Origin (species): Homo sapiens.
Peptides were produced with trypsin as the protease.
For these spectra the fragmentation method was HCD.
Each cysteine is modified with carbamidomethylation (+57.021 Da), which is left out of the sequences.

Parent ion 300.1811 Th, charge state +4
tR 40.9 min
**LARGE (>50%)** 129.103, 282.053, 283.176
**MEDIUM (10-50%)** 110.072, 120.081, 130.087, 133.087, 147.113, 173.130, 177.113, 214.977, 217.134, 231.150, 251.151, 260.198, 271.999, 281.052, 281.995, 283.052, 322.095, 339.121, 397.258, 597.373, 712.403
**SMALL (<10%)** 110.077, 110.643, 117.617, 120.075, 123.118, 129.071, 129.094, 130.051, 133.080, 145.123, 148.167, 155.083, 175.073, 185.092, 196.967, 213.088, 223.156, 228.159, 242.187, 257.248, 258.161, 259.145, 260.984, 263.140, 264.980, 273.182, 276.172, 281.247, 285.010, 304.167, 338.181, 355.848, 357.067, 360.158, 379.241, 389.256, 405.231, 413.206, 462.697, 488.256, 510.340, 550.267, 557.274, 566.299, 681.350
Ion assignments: [(110.072, "Imm-H"), (120.081, "Imm-F"), (129.103, "y1-H2O"), (130.087, "y1-NH3"), (147.113, "y1"), (242.187, "b2"), (260.198, "y2"), (338.181, "int. SLH"), (360.158, "int. FPN(+0.98)"), (389.256, "b3"), (397.258, "y3"), (405.231, "y7^2+"), (413.206, "int. PN(+0.98)SL"), (510.340, "y4"), (550.267, "int. PN(+0.98)SLH"), (597.373, "y5"), (712.403, "y6")]
Call: IKFPN(+0.98)SLHLK
Probability correct: 99%
Alternative assignments: none found
Calculated mass: 1196.6917 Da
Mass error: +3.0 ppm
Share of listed intensity explained: 32%
Protein's organism: Homo sapiens
Order not fixed by the main ion series: I1-K2